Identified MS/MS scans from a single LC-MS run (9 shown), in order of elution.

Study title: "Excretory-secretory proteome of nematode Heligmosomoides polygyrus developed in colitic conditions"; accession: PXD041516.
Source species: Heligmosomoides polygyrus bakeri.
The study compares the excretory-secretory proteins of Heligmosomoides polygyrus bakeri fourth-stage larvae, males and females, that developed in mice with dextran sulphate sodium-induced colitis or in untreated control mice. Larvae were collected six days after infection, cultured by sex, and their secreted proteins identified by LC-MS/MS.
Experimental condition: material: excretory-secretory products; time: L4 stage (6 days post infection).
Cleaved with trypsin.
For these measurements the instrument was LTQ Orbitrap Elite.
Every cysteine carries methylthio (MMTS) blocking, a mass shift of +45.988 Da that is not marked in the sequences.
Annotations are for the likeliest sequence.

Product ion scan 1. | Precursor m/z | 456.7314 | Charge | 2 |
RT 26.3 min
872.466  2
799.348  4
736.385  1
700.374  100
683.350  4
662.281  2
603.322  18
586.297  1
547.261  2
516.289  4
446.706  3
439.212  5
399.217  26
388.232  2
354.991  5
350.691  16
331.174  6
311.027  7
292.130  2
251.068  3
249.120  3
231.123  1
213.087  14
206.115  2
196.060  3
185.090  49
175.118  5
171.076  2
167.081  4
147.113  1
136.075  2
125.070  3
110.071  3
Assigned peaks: {"175.12": "y1", "185.09": "a2", "213.09": "b2", "292.13": "b3-H2O", "350.69": "y6++", "388.23": "y3", "399.22": "y7++", "516.29": "y4", "586.30": "y5-NH3", "603.32": "y5", "683.35": "y6-NH3", "700.37": "y6"}
Leading candidate: DPPSQNVR
Probability: 99%
Alternative assignments: none

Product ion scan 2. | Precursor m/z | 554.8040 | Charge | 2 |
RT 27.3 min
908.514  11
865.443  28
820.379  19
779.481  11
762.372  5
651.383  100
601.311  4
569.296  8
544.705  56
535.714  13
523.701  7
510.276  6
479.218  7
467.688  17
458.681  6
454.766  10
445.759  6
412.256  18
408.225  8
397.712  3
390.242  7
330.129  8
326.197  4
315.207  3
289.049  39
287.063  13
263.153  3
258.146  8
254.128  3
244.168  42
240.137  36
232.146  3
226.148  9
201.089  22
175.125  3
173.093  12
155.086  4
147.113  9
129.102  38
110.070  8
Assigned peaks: {"129.10": "y1-H2O", "147.11": "y1", "173.09": "a2", "201.09": "b2", "240.14": "internal PAA", "244.17": "y2", "258.15": "internal EK", "315.21": "y3", "326.20": "y7++", "330.13": "b3", "390.24": "y8++", "397.71": "b8++", "408.23": "internal PAAPA", "412.26": "y4", "445.76": "y9-H2O++", "454.77": "y9++", "510.28": "y10-H2O++", "651.38": "y7", "779.48": "y8", "865.44": "b9", "908.51": "y9"}
Leading candidate: AEEKPAAPAPK
Probability: 99%
Alternative assignments: none

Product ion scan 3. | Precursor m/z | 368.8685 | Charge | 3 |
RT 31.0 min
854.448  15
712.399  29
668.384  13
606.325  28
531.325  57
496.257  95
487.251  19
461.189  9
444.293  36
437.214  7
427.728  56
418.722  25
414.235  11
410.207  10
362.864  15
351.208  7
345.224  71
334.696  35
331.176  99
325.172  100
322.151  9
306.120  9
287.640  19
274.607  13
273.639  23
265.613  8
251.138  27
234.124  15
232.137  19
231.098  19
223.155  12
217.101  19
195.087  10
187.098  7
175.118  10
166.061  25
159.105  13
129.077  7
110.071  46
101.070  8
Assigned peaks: {"110.07": "immonium H", "175.12": "y1", "195.09": "internal HG", "223.16": "a2", "232.14": "y2", "287.64": "b5++", "322.15": "b6-H2O++", "331.18": "y9+++", "334.70": "y6++", "345.22": "y3", "362.86": "p-H2O+++", "418.72": "y8-H2O++", "427.73": "y8++", "437.21": "b4", "444.29": "y4", "461.19": "internal HGEH", "487.25": "y9-H2O++", "496.26": "y9++", "531.33": "y5", "668.38": "y6", "854.45": "y8"}
Leading candidate: IHGEHSVIGR
Probability: 99%
Alternative assignments: none

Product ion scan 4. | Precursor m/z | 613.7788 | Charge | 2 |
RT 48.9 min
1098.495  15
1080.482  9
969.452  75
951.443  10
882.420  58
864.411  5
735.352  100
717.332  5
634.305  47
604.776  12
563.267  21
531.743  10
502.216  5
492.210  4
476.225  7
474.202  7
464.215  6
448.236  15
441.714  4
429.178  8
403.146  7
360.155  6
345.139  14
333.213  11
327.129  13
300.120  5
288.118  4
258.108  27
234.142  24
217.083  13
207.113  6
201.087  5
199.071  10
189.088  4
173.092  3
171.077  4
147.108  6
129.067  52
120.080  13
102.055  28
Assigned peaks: {"102.06": "immonium E", "120.08": "immonium F", "129.07": "b2", "173.09": "internal TA", "189.09": "internal ES-CO", "199.07": "internal ES-H2O", "201.09": "internal AE", "217.08": "internal ES", "234.14": "y2", "258.11": "b3", "288.12": "internal AES", "327.13": "b4-H2O", "333.21": "y3", "345.14": "b4", "403.15": "internal TADD", "441.71": "y8++", "448.24": "y4", "464.22": "a5", "474.20": "b5-H2O", "476.23": "y9-H2O++", "492.21": "b5", "563.27": "y5", "604.78": "p-H2O++", "634.31": "y6", "735.35": "y7", "864.41": "y8-H2O", "882.42": "y8", "951.44": "y9-H2O", "969.45": "y9", "1080.48": "y10-H2O", "1098.50": "y10"}
Leading candidate: GAESFTADDVSK
Probability: 99%
Alternative assignments: none

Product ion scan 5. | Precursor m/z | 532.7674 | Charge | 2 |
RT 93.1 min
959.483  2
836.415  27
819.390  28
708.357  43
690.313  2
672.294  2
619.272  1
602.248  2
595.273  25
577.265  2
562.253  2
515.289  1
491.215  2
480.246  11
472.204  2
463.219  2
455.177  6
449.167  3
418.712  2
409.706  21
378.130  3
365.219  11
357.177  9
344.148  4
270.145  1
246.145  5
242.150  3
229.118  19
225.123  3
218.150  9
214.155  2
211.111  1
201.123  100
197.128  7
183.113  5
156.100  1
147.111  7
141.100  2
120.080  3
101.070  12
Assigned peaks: {"101.07": "immonium Q", "120.08": "immonium F", "147.11": "y1", "201.12": "a2", "214.16": "internal LQ-CO", "218.15": "y2", "229.12": "b2", "242.15": "internal LQ", "344.15": "internal LDD", "357.18": "b3", "365.22": "y3", "378.13": "internal DDF", "409.71": "y7-H2O++", "418.71": "y7++", "449.17": "internal DDFA", "463.22": "y4-NH3", "472.20": "internal QLDD", "480.25": "y4", "491.22": "internal LDDF", "577.27": "y5-H2O", "595.27": "y5", "708.36": "y6", "819.39": "y7-NH3", "836.42": "y7"}
Leading candidate: DLQLDDFAK
Probability: 99%
Alternative assignments: none

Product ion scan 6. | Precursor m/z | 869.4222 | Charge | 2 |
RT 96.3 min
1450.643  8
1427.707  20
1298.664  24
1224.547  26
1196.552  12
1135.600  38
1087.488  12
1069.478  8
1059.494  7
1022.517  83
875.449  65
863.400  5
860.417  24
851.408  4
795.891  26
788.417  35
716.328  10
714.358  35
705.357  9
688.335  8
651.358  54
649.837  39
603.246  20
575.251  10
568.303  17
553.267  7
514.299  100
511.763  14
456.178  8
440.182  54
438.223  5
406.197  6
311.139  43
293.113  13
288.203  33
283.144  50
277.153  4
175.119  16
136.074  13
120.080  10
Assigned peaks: {"120.08": "immonium F", "136.07": "immonium Y", "175.12": "y1", "277.15": "internal YL", "283.14": "a2", "288.20": "y2", "293.11": "internal YE", "311.14": "b2", "406.20": "internal EYL", "438.22": "y7++", "440.18": "b3", "456.18": "internal YEY", "511.76": "y8++", "514.30": "y4", "553.27": "internal EYLF", "568.30": "y9++", "575.25": "a4", "603.25": "b4", "649.84": "y10++", "651.36": "y5", "688.34": "a5", "705.36": "y11-H2O++", "714.36": "y11++", "716.33": "b5", "788.42": "y6", "795.89": "y12++", "860.42": "p-H2O++", "863.40": "b6", "875.45": "y7", "1022.52": "y8", "1059.49": "a8", "1069.48": "b8-H2O", "1087.49": "b8", "1135.60": "y9", "1196.55": "a9", "1224.55": "b9", "1298.66": "y10", "1427.71": "y11", "1450.64": "b11"}
Leading candidate: FYEYLFSHHPELR
Probability: 99%
Alternative assignments: none

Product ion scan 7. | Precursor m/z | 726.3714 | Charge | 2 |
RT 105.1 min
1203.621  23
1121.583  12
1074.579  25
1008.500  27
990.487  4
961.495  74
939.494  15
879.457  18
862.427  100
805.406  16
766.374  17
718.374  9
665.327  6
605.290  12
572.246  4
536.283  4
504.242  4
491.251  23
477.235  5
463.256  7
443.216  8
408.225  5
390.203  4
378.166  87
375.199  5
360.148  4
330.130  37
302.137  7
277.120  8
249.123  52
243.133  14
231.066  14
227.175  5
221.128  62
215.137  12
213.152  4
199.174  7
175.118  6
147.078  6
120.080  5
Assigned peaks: {"120.08": "immonium F", "175.12": "y1", "215.14": "internal LT", "221.13": "a2", "243.13": "internal EI", "249.12": "b2", "277.12": "internal FE", "302.14": "internal TEA", "330.13": "internal EAE", "375.20": "y3", "378.17": "b3", "390.20": "internal FEI", "463.26": "a4", "491.25": "b4", "504.24": "y4", "605.29": "y5", "718.37": "y6", "805.41": "y7", "862.43": "y8", "961.50": "y9", "1074.58": "y10", "1203.62": "y11"}
Leading candidate: TFEIVGSLTEAER
Probability: 99%
Alternative assignments: none

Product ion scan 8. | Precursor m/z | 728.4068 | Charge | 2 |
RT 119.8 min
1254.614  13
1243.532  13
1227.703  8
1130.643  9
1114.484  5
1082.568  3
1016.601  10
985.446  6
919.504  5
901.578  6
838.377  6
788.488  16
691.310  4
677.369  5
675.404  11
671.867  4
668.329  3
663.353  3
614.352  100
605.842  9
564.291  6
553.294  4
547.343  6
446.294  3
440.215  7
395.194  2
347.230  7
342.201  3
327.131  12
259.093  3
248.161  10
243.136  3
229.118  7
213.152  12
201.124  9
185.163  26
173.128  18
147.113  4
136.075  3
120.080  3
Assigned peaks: {"147.11": "y1", "201.12": "a2", "229.12": "b2", "248.16": "y2", "327.13": "internal DPN", "342.20": "internal DLL", "347.23": "y3", "440.22": "b4", "446.29": "y4", "547.34": "y5", "605.84": "y11-NH3++", "614.35": "y11++", "663.35": "y12-NH3++", "668.33": "b6", "671.87": "y12++", "675.40": "y6", "788.49": "y7", "901.58": "y8", "1016.60": "y9", "1130.64": "y10", "1227.70": "y11"}
Leading candidate: LDPNDLLQTVVTK
Probability: 99%
Alternative assignments: none

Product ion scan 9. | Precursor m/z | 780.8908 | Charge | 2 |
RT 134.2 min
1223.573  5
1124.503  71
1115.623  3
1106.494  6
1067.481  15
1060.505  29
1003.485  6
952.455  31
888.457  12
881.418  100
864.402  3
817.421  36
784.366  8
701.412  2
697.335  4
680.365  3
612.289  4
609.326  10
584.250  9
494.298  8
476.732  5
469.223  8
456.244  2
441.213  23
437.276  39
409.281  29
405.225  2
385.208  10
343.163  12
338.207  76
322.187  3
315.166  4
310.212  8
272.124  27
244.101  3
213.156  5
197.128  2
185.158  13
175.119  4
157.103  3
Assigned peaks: {"175.12": "y1", "197.13": "a2", "272.12": "internal VGD", "310.21": "a3", "322.19": "y2", "338.21": "b3", "343.16": "internal VGDA", "385.21": "internal LVGD", "405.23": "y3-CH4SO", "409.28": "a4", "437.28": "b4", "441.21": "y7++", "469.22": "y3", "476.73": "y8++", "494.30": "b5", "584.25": "y4", "609.33": "b6", "612.29": "y11++", "680.37": "b7", "697.34": "y5", "784.37": "y6", "817.42": "y7-CH4SO", "881.42": "y7", "888.46": "y8-CH4SO", "952.46": "y8", "1003.49": "y9-CH4SO", "1060.51": "y10-CH4SO", "1067.48": "y9", "1106.49": "y10-H2O", "1124.50": "y10", "1223.57": "y11"}
Leading candidate: (pyro)-QILVGDAPSLDM(ox)FR
Probability: 99%
Alternative assignments: none